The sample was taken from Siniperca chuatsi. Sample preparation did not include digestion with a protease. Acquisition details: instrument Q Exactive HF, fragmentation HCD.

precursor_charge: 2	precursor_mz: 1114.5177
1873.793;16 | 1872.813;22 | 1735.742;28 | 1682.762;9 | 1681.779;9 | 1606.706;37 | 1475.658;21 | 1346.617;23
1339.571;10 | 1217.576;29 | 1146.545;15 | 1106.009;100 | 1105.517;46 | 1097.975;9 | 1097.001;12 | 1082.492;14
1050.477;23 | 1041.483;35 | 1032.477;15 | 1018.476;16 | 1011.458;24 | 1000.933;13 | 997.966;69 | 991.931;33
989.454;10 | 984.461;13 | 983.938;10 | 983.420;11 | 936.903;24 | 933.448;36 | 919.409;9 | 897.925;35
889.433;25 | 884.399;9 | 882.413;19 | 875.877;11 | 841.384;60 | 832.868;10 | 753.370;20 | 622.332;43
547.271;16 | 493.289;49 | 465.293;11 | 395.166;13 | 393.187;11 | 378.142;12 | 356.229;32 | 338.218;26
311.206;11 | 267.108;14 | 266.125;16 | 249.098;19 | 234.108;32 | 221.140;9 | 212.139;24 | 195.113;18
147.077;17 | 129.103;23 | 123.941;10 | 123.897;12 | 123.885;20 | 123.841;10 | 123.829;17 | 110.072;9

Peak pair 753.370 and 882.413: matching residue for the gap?
A gap of 129.043 fits glutamate (E), residue mass 129.043.

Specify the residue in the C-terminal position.
Glutamine, symbol Q.

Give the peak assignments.
y1 147.077
y2 234.108
y5 547.271
y8 889.433
y9 1018.476
y10 1146.545
y11 1217.576
y12 1346.617
y13 1475.658
y14 1606.706
y15 1735.742
y16 1872.813
y16 2+ 936.903
y17 2+ 1000.933
y18 2+ 1050.477
b3 356.229
b4 493.289
b5 622.332
b6 753.370
b7 882.413
b8 1011.458
b9 1082.492
b14 2+ 841.384
b15 2+ 897.925
b16 2+ 933.448
b17 2+ 997.966
b18 2+ 1041.483
y17-H2O 2+ 991.931
b3-H2O 338.218
b14-NH3 2+ 832.868
b17-NH3 2+ 989.454
b18-H2O 2+ 1032.477
a4 465.293
precursor-H2O 2+ 1105.517
precursor-NH3 2+ 1106.009
HE-H2O internal 249.098
QH internal 266.125
HE internal 267.108
QHE internal 395.166
imm(H) 110.072

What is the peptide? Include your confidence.
KVQHEMEEAQERADIAESQ
ID confidence: 0.99
Close rivals: none found

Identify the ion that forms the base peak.
Ion: precursor-NH3 2+. m/z: 1106.009. Corresponds to the whole peptide after loss of ammonia.

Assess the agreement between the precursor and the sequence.
m/z (calc) = 1114.5160; error = +1.5 ppm.

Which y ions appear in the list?
y1, y2, y5, y8, y9, y10, y11, y12, y13, y14, y15, y16, y17 and y18.

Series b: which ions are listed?
b3, b4, b5, b6, b7, b8, b9, b14, b15, b16, b17 and b18.